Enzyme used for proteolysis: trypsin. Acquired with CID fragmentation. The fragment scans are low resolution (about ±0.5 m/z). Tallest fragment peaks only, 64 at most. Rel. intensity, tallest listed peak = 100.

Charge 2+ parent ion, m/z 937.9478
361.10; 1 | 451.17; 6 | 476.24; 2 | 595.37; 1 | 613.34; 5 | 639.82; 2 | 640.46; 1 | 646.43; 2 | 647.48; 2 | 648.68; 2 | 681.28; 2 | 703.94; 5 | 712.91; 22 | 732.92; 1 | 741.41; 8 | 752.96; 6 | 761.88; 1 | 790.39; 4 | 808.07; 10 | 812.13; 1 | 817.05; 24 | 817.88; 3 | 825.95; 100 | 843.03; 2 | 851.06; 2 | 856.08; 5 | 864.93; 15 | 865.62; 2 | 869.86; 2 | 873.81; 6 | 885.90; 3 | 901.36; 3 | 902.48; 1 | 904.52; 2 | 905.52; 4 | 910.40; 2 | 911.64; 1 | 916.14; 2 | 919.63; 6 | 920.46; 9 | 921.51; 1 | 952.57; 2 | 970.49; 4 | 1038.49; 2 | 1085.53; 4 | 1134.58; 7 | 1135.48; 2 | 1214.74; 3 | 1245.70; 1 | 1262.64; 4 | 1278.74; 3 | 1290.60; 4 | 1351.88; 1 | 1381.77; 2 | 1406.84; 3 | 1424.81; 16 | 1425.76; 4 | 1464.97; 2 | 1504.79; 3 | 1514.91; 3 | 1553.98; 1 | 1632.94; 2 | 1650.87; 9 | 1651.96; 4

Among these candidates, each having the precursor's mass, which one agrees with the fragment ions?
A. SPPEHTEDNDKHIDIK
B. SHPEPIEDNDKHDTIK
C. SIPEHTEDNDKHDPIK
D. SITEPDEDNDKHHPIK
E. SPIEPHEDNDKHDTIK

B
Matched b and y ions per candidate: 5 for A, 21 for B, 2 for C, 3 for D and 16 for E.

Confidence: 90%
Lower-ranked matches: SHPEPIEDNDKHETVK, 10%
Peaks accounted for (first sequence): 476.24 is y4, 613.34 is y5, 741.41 is y6, 970.49 is y8, 1085.53 is y9, 1424.81 is y12, 712.91 is y12 2+, 1650.87 is y14, 825.95 is y14 2+, 451.17 is b4, 790.39 is b7, 905.52 is b8, 1134.58 is b10, 1262.64 is b11, 864.93 is b15 2+, 1406.84 is y12-H2O, 703.94 is y12-H2O 2+, 1632.94 is y14-H2O, 817.05 is y14-H2O 2+, 1135.48 is b10 13C, 1425.76 is y12 13C, 1651.96 is y14 13C